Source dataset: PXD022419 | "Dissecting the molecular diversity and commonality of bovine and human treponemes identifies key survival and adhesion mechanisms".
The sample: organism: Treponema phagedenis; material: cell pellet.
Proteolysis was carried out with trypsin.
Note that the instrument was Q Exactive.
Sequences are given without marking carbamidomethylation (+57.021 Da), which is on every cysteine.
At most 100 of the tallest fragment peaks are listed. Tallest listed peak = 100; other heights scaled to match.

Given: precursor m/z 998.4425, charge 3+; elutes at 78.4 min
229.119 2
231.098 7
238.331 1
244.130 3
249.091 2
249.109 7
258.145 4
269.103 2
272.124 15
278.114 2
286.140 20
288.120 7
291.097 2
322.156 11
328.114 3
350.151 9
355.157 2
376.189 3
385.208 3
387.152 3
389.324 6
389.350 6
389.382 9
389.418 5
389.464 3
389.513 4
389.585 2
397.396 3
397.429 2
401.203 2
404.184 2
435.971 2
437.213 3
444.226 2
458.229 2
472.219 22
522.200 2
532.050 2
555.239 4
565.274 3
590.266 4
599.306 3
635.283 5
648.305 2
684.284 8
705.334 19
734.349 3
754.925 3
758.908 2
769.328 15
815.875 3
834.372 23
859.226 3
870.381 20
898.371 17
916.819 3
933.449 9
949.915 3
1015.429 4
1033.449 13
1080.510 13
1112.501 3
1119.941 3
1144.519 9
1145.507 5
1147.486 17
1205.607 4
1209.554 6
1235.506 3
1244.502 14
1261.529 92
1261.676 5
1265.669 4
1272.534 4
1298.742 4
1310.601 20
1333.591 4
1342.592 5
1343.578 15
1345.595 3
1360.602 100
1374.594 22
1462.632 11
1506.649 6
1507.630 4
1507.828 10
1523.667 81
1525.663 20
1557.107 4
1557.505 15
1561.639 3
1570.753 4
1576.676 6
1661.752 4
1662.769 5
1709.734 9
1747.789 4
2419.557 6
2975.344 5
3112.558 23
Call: DGVIDVDEAQTM[+15.9949]ETVTEFVEGM[+15.9949]QFDR
Estimated confidence: good, 90%
Mods: oxidation on M12 and oxidation on M22
Formula: C125H193N31O50S2
Calculated mass: 2992.2954 Da
Error: +3.4 ppm
Bond coverage: 9 of 25
From protein: Chaperonin GroEL (groL, A0A0B7GQ81)
Position in protein: 171-196
Measured neutral mass: 2992.306 Da
Order taken from the database: D1-V3, D5-V6, D7-V15, T16-E17, F18-V19, G21-M22, F24-R26
Ion assignments:
- y3+, 437.213
- y4+, 565.274
- y6+, 769.328
- y7+, 898.371
- y9+, 1144.519
- y11+, 1374.594
- b3+, 272.124
- b4+, 385.208
- b6+, 599.306
- y6-CH4SO+, 705.334
- y7-CH4SO+, 834.372
- y8-CH4SO+, 933.449
- y9-CH4SO+, 1080.510
- y10-CH4SO+, 1209.554
- y11-CH4SO+, 1310.601
- b12-H2O+, 1272.534
- a3+, 244.130